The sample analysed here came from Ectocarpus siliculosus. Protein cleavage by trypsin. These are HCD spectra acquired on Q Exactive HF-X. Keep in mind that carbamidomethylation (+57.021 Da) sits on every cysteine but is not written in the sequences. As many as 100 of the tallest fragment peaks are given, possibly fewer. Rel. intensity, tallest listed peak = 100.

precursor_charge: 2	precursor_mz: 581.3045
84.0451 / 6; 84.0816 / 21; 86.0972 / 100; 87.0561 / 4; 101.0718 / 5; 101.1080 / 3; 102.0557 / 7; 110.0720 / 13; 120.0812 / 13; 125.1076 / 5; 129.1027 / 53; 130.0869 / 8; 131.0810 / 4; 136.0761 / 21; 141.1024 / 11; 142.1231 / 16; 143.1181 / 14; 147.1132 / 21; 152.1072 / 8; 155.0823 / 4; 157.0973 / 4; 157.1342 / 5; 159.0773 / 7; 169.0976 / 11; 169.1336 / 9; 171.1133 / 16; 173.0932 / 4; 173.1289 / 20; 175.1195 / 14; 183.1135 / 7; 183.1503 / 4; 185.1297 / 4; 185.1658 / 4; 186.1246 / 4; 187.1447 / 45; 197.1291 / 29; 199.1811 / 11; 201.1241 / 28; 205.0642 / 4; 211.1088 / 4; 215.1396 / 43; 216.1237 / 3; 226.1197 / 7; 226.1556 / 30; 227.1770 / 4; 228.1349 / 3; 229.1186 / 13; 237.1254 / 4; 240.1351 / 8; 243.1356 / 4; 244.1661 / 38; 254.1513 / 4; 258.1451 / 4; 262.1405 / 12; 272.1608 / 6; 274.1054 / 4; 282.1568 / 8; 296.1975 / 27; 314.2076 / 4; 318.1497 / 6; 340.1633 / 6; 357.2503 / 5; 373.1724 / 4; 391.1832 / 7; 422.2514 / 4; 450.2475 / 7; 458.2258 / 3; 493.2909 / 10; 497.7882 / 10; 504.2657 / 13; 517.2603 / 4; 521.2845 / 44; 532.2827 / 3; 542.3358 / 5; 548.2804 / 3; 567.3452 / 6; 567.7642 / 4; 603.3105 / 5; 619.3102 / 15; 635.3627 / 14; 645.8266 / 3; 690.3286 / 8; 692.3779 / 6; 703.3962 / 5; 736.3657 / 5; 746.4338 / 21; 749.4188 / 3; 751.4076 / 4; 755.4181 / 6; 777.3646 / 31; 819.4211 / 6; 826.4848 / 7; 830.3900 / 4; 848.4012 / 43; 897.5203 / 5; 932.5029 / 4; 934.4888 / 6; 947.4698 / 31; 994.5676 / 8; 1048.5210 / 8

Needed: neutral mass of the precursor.
1160.594 Da; that is (m/z − 1.00728) times 2.

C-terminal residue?
Residue: lysine (K).

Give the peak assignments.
{"L/I immonium": 86.0972, "y1-H2O": 129.1027, "a2": 187.1447, "y8": 848.4012, "b2": 215.1396, "y7": 777.3646, "y9": 947.4698, "b2-H2O": 197.1291, "b3-H2O": 296.1975, "y1": 147.1132, "K-NH3 immonium": 84.0816, "y4": 504.2657, "y2": 262.1405, "y10": 1048.5210, "y1-NH3": 130.0869, "y6": 690.3286, "VAS-H2O internal": 240.1351, "y3": 391.1832, "E immonium": 102.0557, "TVA internal": 272.1608, "E-H2O immonium": 84.0451, "TVA-H2O internal": 254.1513, "b3": 314.2076, "VAS internal": 258.1451, "y8-H2O": 830.3900, "SAD internal": 274.1054, "y3-H2O": 373.1724, "K immonium": 101.1080}

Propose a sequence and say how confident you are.
LTVASADLEDK, probability 99%

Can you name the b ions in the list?
b2 and b3.

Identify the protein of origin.
Uncharacterized protein (Esi_0186_0017, D8LH17), residues 402 to 412.